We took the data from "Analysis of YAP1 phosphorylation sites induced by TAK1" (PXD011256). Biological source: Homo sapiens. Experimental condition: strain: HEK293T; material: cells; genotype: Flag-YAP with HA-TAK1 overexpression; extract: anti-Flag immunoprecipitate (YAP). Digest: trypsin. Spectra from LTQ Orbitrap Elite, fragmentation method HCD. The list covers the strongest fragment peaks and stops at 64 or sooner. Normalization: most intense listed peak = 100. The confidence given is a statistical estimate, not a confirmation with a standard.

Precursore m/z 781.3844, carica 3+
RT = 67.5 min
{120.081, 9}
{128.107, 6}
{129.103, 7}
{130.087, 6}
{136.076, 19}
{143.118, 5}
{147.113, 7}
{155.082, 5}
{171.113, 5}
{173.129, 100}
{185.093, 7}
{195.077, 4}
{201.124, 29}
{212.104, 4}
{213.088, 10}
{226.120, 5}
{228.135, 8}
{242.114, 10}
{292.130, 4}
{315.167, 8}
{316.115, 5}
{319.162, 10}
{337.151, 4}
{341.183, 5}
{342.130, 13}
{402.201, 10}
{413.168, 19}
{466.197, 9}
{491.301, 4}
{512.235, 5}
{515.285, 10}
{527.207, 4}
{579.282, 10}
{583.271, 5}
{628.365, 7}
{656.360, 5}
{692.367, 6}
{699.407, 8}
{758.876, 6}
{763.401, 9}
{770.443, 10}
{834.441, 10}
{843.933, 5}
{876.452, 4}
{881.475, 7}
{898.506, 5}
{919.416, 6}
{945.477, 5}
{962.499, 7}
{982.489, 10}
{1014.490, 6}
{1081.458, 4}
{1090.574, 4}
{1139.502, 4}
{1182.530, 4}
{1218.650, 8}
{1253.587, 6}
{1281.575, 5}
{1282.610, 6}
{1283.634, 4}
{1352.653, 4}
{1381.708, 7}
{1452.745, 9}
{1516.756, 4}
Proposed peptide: unknown